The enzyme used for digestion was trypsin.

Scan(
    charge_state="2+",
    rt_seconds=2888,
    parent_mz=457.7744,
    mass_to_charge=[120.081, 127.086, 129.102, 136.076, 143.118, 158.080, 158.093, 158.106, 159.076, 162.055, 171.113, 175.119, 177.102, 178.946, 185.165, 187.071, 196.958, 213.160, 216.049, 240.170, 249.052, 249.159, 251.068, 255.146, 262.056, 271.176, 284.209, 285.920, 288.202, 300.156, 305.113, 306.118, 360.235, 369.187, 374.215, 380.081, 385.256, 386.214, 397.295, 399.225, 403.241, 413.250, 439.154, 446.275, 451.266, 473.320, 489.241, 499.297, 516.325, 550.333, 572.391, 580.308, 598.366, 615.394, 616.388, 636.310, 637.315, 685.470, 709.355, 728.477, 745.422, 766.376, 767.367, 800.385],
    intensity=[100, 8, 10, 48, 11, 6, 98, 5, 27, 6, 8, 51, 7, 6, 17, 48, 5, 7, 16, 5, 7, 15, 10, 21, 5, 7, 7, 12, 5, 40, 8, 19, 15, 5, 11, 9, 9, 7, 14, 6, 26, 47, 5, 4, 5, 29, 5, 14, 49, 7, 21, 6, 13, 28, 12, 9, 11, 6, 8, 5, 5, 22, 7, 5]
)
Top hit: DALVLGK[+43.0058]R - probable
Molecular formula: C39H71N13O12
Intensity explained: 39%
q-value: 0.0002
Source protein: RNA methyltransferase (rsmB, A0A918ULH4)
Taxon: Echinicola pacifica
Peaks accounted for:
158.093: y1-NH3
175.119: y1
516.325: y4
187.071: b2
300.156: b3
615.394: y5
159.076: a2
403.241: y3
499.297: y4-NH3
598.366: y5-NH3
386.214: y3-NH3
399.225: b4
728.477: y6